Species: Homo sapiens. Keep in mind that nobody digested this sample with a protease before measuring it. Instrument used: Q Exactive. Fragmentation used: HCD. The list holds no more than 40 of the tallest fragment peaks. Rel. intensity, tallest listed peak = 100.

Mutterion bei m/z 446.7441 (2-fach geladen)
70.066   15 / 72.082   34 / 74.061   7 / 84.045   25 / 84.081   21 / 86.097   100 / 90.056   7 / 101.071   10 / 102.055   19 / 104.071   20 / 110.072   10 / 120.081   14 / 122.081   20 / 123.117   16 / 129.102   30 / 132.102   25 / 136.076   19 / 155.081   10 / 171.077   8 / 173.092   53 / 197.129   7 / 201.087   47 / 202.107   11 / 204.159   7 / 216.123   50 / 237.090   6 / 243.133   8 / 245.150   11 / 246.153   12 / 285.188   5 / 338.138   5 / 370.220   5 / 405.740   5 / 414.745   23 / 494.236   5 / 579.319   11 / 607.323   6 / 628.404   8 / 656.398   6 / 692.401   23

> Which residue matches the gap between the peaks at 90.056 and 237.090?
A residue mass of 147.035, that of methionine (M) with oxidation, matches the observed gap of 147.034.

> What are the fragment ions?
74.06 (imm(T)), 84.05 (imm(E-H2O)), 84.08 (imm(K-NH3)), 86.10 (imm(L/I)), 90.06 (y1), 102.06 (imm(E)), 173.09 (a2), 201.09 (b2), 237.09 (y2), 338.14 (y3), 414.75 (precursor-CH4SO²⁺), 579.32 (y5), 628.40 (a6), 656.40 (b6), 692.40 (y6)

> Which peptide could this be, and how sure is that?
AEIKLTM[Oxidation]A
Probability: 95%
Lower-ranked matches: EALKLTMS, probability 5%
Different peptides fit this precursor.

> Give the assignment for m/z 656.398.
The peak at m/z 656.398 is assigned to b6, which represents the first 6 residues (AEIKLT), charge 1+.